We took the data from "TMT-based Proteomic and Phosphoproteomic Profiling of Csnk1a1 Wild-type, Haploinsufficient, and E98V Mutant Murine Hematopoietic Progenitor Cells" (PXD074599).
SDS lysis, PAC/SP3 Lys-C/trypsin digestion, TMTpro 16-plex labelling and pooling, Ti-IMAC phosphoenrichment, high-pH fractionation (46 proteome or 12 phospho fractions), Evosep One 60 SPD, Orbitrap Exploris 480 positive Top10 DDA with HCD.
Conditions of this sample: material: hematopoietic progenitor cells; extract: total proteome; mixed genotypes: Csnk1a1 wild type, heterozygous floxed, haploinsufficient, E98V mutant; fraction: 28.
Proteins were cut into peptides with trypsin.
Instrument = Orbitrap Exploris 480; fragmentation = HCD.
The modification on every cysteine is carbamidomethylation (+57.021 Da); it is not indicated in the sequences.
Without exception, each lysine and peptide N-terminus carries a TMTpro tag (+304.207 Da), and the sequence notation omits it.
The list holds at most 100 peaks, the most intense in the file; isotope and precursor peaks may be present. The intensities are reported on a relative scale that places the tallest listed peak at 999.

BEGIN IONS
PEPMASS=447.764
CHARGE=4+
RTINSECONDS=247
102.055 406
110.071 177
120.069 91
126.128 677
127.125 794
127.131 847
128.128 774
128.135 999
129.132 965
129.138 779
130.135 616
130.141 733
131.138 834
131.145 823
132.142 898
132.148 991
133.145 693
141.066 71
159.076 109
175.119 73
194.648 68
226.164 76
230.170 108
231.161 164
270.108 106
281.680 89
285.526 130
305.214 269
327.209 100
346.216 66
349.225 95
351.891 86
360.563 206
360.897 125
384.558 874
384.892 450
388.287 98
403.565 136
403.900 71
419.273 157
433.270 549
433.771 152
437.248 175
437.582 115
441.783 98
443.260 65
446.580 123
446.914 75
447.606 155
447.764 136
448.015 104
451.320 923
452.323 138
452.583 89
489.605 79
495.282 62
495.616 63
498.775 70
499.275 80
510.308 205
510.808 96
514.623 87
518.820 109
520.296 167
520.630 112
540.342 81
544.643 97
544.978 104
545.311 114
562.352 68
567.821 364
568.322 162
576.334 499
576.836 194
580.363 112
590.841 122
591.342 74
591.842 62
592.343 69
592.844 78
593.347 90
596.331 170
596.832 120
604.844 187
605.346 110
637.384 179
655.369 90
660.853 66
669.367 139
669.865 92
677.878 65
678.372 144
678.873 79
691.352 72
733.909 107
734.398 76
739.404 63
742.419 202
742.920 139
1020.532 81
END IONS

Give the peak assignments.
y1 +K at 451.320; y1++ at 226.164; y2 +E at 580.363; y3 +G at 637.384; b1++ +R at 231.161; b5++ at 441.783; b6+++ +P at 327.209; b7++ +G at 518.820; b7+++ at 346.216; b8++ +D at 576.334; b8+++ at 384.558; b9++ +G at 604.844; b9+++ at 403.565; b10++ +E at 669.367; y2-H2O at 562.352; y2-H2O++ at 281.680; y4-H2O at 734.398; y10-H2O++ at 655.369; b3-NH3++ at 349.225; b5-NH3++ at 433.270; b7-NH3++ at 510.308; b8-NH3++ at 567.821; b9-NH3++ at 596.331; b10-NH3++ at 660.853; prec-H2O++++ at 443.260; prec++++ at 447.764; internal PGD at 270.108; Imm-E at 102.055; whole tag at 305.214; reporter at 126.128; reporter at 127.125; reporter at 127.131; reporter at 128.128; reporter at 128.135; reporter at 129.132; reporter at 129.138; reporter at 130.135; reporter at 130.141; reporter at 131.138; reporter at 131.145; reporter at 132.142; reporter at 132.148; reporter at 133.145; b8+++ isotope at 384.892; b9+++ isotope at 403.900; b5-NH3++ isotope at 433.771; prec++++ isotope at 448.015; y1 isotope at 452.323; b7-NH3++ isotope at 510.808; b8-NH3++ isotope at 568.322; b8++ isotope at 576.836; b9-NH3++ isotope at 596.832; b9++ isotope at 605.346; b10++ isotope at 669.865

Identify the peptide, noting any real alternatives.
RPRPAPGDGEK, secure

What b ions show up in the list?
b1, b5, b6, b7, b8, b9 and b10.

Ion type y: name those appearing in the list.
y1, y2 and y3.

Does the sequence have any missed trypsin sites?
No missed sites.

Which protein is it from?
PHD finger protein 23 (Phf23, Q8BSN5), residues 200 to 210.